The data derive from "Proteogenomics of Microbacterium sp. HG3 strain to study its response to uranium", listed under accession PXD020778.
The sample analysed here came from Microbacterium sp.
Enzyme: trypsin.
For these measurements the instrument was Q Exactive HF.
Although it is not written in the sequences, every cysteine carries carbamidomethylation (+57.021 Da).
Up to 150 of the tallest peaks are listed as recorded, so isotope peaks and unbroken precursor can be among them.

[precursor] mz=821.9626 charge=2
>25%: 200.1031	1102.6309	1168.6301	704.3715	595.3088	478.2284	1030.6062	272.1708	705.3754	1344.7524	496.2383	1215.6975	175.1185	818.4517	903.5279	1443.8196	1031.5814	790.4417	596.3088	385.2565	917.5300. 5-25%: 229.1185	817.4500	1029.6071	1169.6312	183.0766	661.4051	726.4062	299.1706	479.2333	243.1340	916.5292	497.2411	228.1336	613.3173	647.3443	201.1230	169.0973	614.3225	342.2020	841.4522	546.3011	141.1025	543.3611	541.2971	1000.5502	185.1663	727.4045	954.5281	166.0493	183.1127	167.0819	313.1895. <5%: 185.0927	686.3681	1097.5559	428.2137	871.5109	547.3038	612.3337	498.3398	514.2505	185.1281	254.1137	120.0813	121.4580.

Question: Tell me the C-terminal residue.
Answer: Arginine (R).

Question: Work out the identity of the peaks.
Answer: 175.1185: y1; 272.1708: y2; 385.2565: y3; 498.3398: y4; 661.4051: y5; 790.4417: y6; 903.5279: y7; 1031.5814: y8; 1102.6309: y9; 1215.6975: y10; 1344.7524: y11; 1443.8196: y12; 200.1031: b2; 299.1706: b3; 428.2137: b4; 541.2971: b5; 612.3337: b6; 183.0766: b2-NH3; 595.3088: b6-NH3; 185.1281: int. LA; 201.1230: int. VE-CO; 228.1336: int. QV; 229.1185: int. VE; 243.1340: int. EL; 342.2020: int. VEL; 596.3088: b6-NH3 M+1

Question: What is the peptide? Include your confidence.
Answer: AQVELAQLEYLLPR
Posterior probability: 99%

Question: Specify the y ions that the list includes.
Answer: y1, y2, y3, y4, y5, y6, y7, y8, y9, y10, y11 and y12.

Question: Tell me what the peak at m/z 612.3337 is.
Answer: m/z 612.3337 represents b6, namely the first 6 residues (AQVELA), charge 1+.